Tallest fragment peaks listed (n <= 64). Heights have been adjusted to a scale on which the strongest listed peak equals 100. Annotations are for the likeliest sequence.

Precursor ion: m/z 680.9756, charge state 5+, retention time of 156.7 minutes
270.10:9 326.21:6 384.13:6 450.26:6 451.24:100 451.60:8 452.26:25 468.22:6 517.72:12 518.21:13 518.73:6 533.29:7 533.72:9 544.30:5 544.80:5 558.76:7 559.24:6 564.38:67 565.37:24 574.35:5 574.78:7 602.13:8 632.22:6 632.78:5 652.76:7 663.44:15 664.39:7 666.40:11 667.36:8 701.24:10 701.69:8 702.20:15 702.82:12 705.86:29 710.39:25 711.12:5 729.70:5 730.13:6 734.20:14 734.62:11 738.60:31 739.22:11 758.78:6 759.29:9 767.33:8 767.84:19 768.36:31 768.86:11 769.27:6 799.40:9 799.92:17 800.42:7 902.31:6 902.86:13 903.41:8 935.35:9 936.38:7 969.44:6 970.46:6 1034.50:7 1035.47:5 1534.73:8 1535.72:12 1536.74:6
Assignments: [(451.24, "y1"), (564.38, "y2"), (663.44, "y3"), (544.30, "y7++"), (799.92, "y12++"), (666.40, "b3"), (767.33, "b4"), (969.44, "b6"), (1534.73, "b11"), (768.36, "b11++"), (902.86, "b14++"), (565.37, "y2 iso1"), (664.39, "y3 iso1")]
Ranking:
#1 [+304.2071]-TFITSDFM[+15.9949]TGIPATPGNEIPVEVVLK[+304.2071]: probable
PTMs: a TMTpro tag on the N-terminus, oxidation on M8 and a TMTpro tag on K26 | Mass error: -2.4 ppm | Cleavages seen: 9 of 25 | Source protein: GMP synthase [glutamine-hydrolyzing] (GMPS, P49915) | Position in protein: 639-664 | Organism: Homo sapiens | Precursor neutral mass: 3399.842 Da | Residues the ladder does not order: T1-I3, S5-D6, F7-I11, P12-T14, P15-I19, P20-V23

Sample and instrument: Species: Homo sapiens. Chemical proteomic (activity-based protein profiling) study of bicyclopyrrolidine acrylamide stereoprobes to find proteins they engage stereoselectively in human cancer cells, leading to a TRMT112 ligand that acts only in the METTL5 complex. These runs are fractions of one TMT multiplex from protein-directed ABPP in Ramos cells pretreated with non-alkyne competitors or DMSO and then with stereomatched alkyne probes. Experimental condition: strain: Ramos; material: cells; extract: streptavidin enrichment of probe-labelled proteins (protein-directed ABPP); method: TMT multiplex, MS3, Orbitrap; multiplexed conditions: DMSO or competitors FWG-1A, FWG-1B, FWG-2A, FWG-2B (50 µM, 3 h) followed by alkyne probes FWG-3A, FWG-3B, FWG-4A, FWG-4B (10 µM, 1 h); fraction: 08. Enzymatic digestion was performed using trypsin. Fragmentation | CID. Fragment tolerance: 0.5 m/z.